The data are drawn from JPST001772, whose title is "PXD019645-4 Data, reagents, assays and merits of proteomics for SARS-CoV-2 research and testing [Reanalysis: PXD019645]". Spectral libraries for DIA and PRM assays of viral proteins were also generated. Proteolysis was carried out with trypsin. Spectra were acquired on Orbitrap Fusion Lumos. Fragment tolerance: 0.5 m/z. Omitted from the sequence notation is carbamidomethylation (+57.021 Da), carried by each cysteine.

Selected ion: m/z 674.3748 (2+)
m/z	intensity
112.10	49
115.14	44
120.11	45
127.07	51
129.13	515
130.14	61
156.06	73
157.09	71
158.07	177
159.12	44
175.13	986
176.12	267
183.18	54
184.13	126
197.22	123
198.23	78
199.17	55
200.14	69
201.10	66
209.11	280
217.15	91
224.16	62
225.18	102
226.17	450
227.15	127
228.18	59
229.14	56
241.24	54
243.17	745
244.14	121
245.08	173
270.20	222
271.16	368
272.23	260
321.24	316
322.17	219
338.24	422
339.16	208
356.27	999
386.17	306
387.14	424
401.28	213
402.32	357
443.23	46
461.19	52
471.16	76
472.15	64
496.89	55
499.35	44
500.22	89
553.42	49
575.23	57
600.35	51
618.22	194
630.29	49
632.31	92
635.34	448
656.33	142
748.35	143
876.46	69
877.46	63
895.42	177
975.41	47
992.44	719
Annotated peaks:
175.13 → y1
322.17 → y2
635.34 → y5
748.35 → y6
895.42 → y7
992.44 → y8
496.89 → y8²⁺
553.42 → y9²⁺
243.17 → b2
356.27 → b3
600.35 → b5
158.07 → y1-NH3
618.22 → y5-NH3
975.41 → y8-NH3
225.18 → b2-H2O
226.17 → b2-NH3
338.24 → b3-H2O
120.11 → immonium F
Sequence: NKLPFLPSEFR (confidence 99%)
Modifications: none
Elemental formula: C64H98N16O16
Theoretical neutral mass: 1346.7347 Da
Mass error: +0.3 ppm
Share of listed intensity explained: 49%
Bond coverage: 7 of 10
Precursor neutral mass: 1346.735 Da